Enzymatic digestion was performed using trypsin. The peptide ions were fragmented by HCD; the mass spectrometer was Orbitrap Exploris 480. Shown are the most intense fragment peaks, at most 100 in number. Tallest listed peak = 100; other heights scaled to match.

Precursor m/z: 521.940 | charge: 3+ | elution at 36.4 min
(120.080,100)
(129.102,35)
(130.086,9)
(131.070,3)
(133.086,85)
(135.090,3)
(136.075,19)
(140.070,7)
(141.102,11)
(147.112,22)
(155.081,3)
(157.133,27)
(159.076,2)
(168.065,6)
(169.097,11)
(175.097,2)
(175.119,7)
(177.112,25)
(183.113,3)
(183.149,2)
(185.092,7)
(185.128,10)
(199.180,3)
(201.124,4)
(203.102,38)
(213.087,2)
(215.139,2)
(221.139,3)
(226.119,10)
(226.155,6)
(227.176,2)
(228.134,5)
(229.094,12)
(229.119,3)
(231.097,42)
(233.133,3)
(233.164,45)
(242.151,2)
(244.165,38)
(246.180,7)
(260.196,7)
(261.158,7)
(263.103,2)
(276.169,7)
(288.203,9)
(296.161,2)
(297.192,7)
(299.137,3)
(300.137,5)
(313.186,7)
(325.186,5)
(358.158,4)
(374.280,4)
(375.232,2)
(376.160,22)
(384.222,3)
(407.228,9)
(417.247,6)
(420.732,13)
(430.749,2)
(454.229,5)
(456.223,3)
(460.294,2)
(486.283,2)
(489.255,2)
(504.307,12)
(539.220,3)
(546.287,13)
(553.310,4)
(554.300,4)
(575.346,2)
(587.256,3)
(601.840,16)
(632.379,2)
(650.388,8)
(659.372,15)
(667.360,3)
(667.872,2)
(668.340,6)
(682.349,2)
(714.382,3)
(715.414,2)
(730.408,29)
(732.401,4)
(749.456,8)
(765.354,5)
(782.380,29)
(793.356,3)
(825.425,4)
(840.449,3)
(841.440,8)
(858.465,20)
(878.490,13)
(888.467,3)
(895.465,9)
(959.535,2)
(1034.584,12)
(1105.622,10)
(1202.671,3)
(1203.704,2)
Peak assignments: immonium F = 120.080, y_1-H2O = 129.102, y_1-NH3 = 130.086, y_1 = 147.112, a_2 = 203.102, b_2-H2O = 213.087, int PAG = 226.119, int AGV = 228.134, b_2 = 231.097, y_2 = 246.180, int MPA = 300.137, int PAGV = 325.186, int EVE = 358.158, y_3 = 374.280, y_6++ = 375.232, y_7-H2O++ = 430.749, int PAGVE = 454.229, y_10++ = 553.310, b_6 = 587.256, y_11++ = 601.840, y_5-H2O = 632.379, y_5 = 650.388, y_12++ = 667.360, y_6 = 749.456, y_7 = 878.490, y_9 = 1034.584, y_10 = 1105.622, y_11 = 1202.671
Ranking:
1) TEMPAGVEVEFKVK | 99%
Calculated mass: 1562.8014 Da
Intensity explained: 37%
Backbone bonds with an ion: 11 of 13
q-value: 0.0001
Measured neutral mass: 1562.798 Da
Further peaks fit a co-eluting peptide: ALQALEELR, charge 2, m/z 521.80; its peaks: y_1 = 175.119, b_2 = 185.128, y_2 = 288.203, b_3 = 313.186, b_4 = 384.222, y_3 = 417.247, y_4 = 546.287, y_5 = 659.372, y_6 = 730.408, y_7 = 858.465